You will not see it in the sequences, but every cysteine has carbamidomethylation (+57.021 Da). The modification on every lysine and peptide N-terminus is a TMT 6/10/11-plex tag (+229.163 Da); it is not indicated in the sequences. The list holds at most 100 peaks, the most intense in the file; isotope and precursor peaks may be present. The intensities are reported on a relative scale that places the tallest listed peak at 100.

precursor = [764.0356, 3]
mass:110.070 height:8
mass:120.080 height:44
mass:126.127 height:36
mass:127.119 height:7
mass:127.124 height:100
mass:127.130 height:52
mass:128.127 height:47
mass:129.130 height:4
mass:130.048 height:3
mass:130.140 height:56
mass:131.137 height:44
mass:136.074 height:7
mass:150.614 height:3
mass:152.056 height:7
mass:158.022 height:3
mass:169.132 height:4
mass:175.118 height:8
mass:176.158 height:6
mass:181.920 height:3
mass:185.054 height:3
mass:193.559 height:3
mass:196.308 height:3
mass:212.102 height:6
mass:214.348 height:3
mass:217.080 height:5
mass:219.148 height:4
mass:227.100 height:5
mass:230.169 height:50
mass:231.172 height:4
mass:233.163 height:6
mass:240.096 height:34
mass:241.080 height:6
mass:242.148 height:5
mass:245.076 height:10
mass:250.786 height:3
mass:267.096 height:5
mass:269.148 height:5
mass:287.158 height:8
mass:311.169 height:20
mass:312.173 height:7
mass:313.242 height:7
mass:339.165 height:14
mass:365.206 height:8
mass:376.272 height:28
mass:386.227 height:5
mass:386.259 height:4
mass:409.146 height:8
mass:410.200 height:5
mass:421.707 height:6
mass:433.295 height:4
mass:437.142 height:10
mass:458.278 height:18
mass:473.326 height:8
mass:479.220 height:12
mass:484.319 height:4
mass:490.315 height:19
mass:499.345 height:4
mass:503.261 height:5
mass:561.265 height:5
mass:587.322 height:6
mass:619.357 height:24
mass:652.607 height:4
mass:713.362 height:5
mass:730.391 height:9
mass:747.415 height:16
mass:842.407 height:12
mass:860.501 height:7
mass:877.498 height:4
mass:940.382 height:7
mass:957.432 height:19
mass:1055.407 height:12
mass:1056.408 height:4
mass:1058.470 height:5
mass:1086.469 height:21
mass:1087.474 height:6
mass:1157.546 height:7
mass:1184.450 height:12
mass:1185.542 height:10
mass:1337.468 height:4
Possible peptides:
1. LDES[+79.9663]GEDEVFLQENK 99%
Calculated monoisotopic mass: 2289.0819 Da; Precursor mass error: +1.3 ppm; Intensity explained: 70%; Bonds covered: 10 of 14; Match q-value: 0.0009; Observed mass: 2289.085 Da
Peak assignments:
- 376.272: y1
- 490.315: y2
- 619.357: y3
- 747.415: y4
- 860.501: y5
- 458.278: b2
- 587.322: b3
- 940.382: b6
- 1055.407: b7
- 1184.450: b8
- 730.391: y4-17
- 365.206: y4-18^2
- 713.362: b5-98
- 842.407: b6-98
- 957.432: b7-98
- 1086.469: b8-98
- 1185.542: b9-98
- 217.080: int. DE-28
- 242.148: int. LQ
- 245.076: int. DE
- 120.080: imm(F)
- 230.169: whole tag
- 126.127: tag reporter
- 127.119: tag reporter
- 127.124: tag reporter
- 127.130: tag reporter
- 128.127: tag reporter
- 129.130: tag reporter
- 130.140: tag reporter
- 131.137: tag reporter
- 231.172: whole tag+i
- 1056.408: b7+i
- 1087.474: b8-98+i

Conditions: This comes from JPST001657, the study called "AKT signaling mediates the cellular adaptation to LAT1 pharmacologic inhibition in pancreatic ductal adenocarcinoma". The specimen is from Homo sapiens. The protein sample was treated with trypsin for digestion. Instrument used: Q Exactive.